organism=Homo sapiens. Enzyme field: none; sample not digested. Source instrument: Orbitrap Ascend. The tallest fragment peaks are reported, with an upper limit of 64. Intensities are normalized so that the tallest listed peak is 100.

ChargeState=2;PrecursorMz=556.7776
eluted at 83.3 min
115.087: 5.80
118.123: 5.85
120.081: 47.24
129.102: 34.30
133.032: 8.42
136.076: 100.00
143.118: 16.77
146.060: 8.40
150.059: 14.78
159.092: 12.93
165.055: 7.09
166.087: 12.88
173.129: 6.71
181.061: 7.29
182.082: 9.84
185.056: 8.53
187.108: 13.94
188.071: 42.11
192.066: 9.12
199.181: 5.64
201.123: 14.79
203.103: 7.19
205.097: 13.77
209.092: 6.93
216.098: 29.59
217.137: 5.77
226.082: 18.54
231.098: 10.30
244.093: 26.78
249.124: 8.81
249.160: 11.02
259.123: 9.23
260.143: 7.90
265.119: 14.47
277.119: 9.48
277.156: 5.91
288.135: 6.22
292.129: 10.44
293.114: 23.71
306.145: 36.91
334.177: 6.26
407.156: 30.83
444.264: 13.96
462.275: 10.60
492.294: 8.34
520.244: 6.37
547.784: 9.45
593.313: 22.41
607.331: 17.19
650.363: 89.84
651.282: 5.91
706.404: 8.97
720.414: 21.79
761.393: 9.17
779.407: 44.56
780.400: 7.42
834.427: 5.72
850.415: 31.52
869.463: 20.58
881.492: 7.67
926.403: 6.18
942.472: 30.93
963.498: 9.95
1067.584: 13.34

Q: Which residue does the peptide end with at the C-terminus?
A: The residue is methionine (M).

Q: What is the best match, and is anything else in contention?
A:
1. NEYIMKAIM - firm, 99%

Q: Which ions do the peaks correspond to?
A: immonium Y 136.076, y1 150.059, a2 216.098, b2-18 226.082, b2 244.093, y3 334.177, b3 407.156, y4-18 444.264, y4 462.275, b4 520.244, y5 593.313, b5 651.282, y6 706.404, b7 850.415, y7 869.463, b8 963.498

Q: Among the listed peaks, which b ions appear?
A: b2, b3, b4, b5, b7 and b8.

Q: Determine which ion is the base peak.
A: m/z 136.076 is assigned as immonium Y, that is, the immonium ion of tyrosine.